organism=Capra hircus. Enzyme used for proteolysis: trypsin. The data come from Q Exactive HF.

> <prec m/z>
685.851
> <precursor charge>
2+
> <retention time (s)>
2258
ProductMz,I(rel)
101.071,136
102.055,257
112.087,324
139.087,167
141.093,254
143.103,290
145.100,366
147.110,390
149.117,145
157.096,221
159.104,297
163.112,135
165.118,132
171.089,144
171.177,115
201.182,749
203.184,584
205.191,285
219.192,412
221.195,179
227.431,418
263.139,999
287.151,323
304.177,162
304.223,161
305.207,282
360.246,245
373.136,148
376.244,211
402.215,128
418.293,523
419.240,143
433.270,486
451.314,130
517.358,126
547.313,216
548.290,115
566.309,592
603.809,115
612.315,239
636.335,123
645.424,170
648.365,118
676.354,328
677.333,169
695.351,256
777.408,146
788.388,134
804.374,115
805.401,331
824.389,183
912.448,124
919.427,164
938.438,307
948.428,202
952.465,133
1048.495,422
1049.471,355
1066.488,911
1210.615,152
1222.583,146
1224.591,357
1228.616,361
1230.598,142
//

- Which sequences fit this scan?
  [iTRAQ8plex]-QNEEFRPF - confident

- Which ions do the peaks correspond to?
    101.071 immonium Q
  102.055 immonium E
  112.087 immonium R-NH3
  263.139 y2
  373.136 int NEE
  402.215 y3-NH3
  419.240 y3
  433.270 b1
  547.313 b2
  566.309 y4
  648.365 a3
  676.354 b3
  677.333 parent-NH3++
  695.351 y5
  777.408 a4
  805.401 b4
  824.389 y6
  938.438 y7
  952.465 b5

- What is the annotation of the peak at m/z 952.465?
  The signal at m/z 952.465 is annotated b5: the first 5 residues (QNEEF), charge 1+.

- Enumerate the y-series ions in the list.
  y2, y3, y4, y5, y6 and y7.

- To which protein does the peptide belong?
  Protein RER1 (A0A8C2R3T8), residues 200 to 207 (not unique: other genes encoding it, 1).

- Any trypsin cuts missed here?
  None present.